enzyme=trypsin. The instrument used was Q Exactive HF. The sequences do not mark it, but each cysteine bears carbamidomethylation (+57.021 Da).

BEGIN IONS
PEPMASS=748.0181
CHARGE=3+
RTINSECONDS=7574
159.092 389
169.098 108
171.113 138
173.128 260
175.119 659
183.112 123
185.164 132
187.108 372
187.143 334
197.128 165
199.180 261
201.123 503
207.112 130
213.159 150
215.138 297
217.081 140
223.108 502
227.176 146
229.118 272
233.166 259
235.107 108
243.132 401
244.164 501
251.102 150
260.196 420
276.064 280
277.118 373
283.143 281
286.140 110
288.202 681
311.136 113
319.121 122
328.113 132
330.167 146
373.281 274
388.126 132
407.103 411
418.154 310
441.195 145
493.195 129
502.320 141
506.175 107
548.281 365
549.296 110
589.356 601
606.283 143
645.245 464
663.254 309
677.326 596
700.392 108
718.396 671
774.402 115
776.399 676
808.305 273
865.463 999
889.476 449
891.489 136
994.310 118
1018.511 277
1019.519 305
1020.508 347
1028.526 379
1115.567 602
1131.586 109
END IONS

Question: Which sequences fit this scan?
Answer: SGTCWAYSTLSYFESEILK - 0.99

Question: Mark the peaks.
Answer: 159.092 imm W, 187.143 y(3)++, 260.196 y(2), 330.167 internal-SEI, 373.281 y(3), 388.126 b(4)-H2O, 418.154 internal-CWA, 493.195 internal-FESE, 502.320 y(4), 589.356 y(5), 645.245 b(6)-H2O, 663.254 b(6), 718.396 y(6), 808.305 b(7)-H2O, 865.463 y(7), 1028.526 y(8), 1115.567 y(9)
Probably mixed in: CDMVDDEELLELVEMEIR, 3+, precursor 746.67. Ions: 175.119 y(1), 276.064 b(2), 288.202 y(2), 407.103 b(3), 506.175 b(4), 548.281 y(4), 677.326 y(5), 776.399 y(6), 889.476 y(7), 994.310 b(8)